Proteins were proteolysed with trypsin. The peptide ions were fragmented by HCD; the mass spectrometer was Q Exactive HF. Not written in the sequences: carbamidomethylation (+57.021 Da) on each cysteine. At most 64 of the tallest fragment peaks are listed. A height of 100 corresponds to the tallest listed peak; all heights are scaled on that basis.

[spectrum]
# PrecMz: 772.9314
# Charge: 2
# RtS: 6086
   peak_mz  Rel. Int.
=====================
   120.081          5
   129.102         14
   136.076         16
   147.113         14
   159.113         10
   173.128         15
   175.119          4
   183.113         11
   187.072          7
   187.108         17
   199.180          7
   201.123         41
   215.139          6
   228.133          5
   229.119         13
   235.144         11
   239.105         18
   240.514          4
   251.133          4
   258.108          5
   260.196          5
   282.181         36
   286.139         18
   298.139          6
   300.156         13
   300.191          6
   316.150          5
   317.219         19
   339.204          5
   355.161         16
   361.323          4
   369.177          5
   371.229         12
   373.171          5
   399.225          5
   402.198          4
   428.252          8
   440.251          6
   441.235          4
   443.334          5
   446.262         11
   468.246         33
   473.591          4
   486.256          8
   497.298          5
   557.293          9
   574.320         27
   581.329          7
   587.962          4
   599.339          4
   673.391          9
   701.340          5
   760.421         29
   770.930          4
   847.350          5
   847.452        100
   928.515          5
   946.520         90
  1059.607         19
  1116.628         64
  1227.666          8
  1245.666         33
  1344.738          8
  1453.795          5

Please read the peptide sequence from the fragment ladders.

Converting the precursor at m/z 772.9314 (2+) to neutral mass gives 1543.848 Da.

With water plus a proton (19.018) as the starting point, the y ladder from the C-terminus reads:
y1 147.113: +128.095 = K
y2 260.196: +113.083 = L/I
y3 317.219: +57.023 = G
y4 446.262: +129.043 = E
y5 574.320: +128.058 = Q
y6 673.391: +99.071 = V
y7 760.421: +87.030 = S
y8 847.452: +87.031 = S
y9 946.520: +99.068 = V
y10 1059.607: +113.087 = L/I
y11 1116.628: +57.021 = G
y12 1245.666: +129.038 = E
y13 1344.738: +99.072 = V
What is left from the last y ion to MH+: 200.12 = a gap that fits L/I + S, or T + V (order open)

With a proton (1.007) as the starting point, the b ladder from the N-terminus reads:
b2 201.123: +200.116 = a gap that fits L/I + S, or T + V (order open)
b3 300.191: +99.068 = V
b? 486.256: +186.065 = a gap that fits W, or A + D, or E + G (order open)
b? 599.339: +113.083 = L/I

These steps get as far as [200.116]VEGLVSSVQEGLK, leaving the gaps open. Read L as L or I.

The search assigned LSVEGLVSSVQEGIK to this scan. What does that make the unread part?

200.116 Da is LS, whose residues add up to 200.116.
The peptide's calculated mass is 1543.846 Da.

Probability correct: 0.99
Marked peaks: y1 (147.113); y2 (260.196); y3 (317.219); y4 (446.262); y5 (574.320); y6 (673.391); y7 (760.421); y8 (847.452); y9 (946.520); y10 (1059.607); y11 (1116.628); y12 (1245.666); y13 (1344.738); b2 (201.123); b3 (300.191); b5 (486.256); b6 (599.339); y1-H2O (129.102); y4-H2O (428.252); y5-NH3 (557.293); y9-H2O (928.515); y12-H2O (1227.666); b2-H2O (183.113); b3-H2O (282.181); b5-H2O (468.246); b6-H2O (581.329); a2 (173.128); internal SV-CO (159.113); internal EG (187.072); internal SV (187.108); internal VQ (228.133); internal VE (229.119); internal QE (258.108); internal VEG (286.139); internal SVE-H2O (298.139); internal EGL (300.156); internal SVE (316.150); internal SVEG (373.171); internal VEGL (399.225); internal SSVQ (402.198)